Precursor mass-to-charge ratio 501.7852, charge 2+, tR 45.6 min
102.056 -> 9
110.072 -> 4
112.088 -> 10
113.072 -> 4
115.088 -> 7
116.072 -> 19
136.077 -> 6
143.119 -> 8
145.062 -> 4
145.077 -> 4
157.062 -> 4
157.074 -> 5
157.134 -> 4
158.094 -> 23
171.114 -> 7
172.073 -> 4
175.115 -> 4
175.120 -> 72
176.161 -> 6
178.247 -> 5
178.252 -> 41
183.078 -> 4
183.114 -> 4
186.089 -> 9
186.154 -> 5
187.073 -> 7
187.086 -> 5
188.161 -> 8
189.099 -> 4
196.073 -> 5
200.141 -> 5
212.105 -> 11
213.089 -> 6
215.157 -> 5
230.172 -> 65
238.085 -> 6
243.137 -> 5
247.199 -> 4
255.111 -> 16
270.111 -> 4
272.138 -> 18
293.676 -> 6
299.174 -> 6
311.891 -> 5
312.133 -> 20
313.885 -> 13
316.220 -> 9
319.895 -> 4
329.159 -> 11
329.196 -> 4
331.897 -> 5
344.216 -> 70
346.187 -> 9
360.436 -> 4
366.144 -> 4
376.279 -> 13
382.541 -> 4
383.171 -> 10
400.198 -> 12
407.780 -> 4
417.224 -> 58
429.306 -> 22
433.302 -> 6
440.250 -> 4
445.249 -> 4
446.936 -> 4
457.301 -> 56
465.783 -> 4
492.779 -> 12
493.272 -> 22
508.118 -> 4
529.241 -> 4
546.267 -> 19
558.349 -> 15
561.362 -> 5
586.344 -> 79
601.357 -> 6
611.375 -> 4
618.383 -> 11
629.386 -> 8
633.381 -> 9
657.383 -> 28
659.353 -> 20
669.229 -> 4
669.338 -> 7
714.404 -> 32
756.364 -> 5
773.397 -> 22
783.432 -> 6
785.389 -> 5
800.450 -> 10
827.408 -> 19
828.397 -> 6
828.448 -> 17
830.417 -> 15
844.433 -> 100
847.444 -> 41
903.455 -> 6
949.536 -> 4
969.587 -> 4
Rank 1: (tmt)-NIEAGNR (confidence 99%)
Modifications: a TMT 6/10/11-plex tag on the N-terminus; Formula: C38[13C]4H72N13[15N]O14; Monoisotopic mass: 1001.5457 Da; Precursor error: +10.1 ppm; Share of listed intensity explained: 53%; Backbone bonds with an ion: 6 of 6; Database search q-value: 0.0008; From protein: FAD-dependent pyridine nucleotide-disulphide oxidoreductase (Dhaf_0883, B8FX60); Organism: Desulfitobacterium hafniense; Observed mass: 1001.556 Da; Residues the ladder does not order: none
Matched peaks: y1 175.120 | y3 346.187 | y4 417.224 | y5 546.267 | y6 659.353 | b1 344.216 | b2 457.301 | b3 586.344 | b4 657.383 | b5 714.404 | b6 828.448 | y1-17 158.094 | y2-17 272.138 | y3-17 329.159 | y4-17 400.198 | y5-17 529.241 | a1 316.220 | a2 429.306 | a3 558.349 | a4 629.386 | a6 800.450 | p-18^2+ 492.779 | p-17^2+ 493.272 | internal-GN 172.073 | internal-IE 243.137 | imm(E) 102.056 | imm(R-17) 112.088 | whole tag 230.172

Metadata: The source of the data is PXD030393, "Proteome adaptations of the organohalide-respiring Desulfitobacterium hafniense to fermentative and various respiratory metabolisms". The sample was prepared from Desulfitobacterium hafniense DCB-2. Sample details: strain: DCB-2; material: cells; extract: OFF-Gel peptide fraction; fraction: 06. Digestion: trypsin. Instrument: Orbitrap Fusion Lumos; fragmentation: HCD.